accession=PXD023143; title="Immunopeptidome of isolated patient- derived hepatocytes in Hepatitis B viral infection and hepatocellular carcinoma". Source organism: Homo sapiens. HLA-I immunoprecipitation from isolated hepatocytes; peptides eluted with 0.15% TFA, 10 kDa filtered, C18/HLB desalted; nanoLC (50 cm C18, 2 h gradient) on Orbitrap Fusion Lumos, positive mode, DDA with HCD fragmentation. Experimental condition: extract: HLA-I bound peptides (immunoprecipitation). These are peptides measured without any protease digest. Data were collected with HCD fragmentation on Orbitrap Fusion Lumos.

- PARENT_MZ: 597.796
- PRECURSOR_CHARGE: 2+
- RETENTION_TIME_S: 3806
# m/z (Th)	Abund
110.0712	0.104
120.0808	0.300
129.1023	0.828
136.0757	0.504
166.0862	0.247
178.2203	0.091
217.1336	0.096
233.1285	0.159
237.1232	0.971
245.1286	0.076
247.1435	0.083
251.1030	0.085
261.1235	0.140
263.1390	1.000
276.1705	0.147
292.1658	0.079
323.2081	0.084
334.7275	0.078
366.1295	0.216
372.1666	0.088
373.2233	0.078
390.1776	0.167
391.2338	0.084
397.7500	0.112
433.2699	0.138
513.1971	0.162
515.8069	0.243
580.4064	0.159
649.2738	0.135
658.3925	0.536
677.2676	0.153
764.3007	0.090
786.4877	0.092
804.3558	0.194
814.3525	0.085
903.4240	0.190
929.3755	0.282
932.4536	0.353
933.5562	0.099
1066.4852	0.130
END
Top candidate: KYSDYFKPF
Est. probability: 99%
Mods: none
Chemical formula: C60H79N11O15
Backbone bonds with an ion: 5 of 8
Taxon: Homo sapiens
Residues whose order the peaks leave open: S3-F6
Ion assignments: 120.0808: immonium F; 136.0757: immonium Y; 166.0862: y1; 245.1286: y2-H2O; 263.1390: y2; 292.1658: b2; 366.1295: internal YSD; 373.2233: y3-H2O; 391.2338: y3; 513.1971: internal SDYF; 804.3558: b6; 903.4240: y7; 932.4536: b7; 1066.4852: y8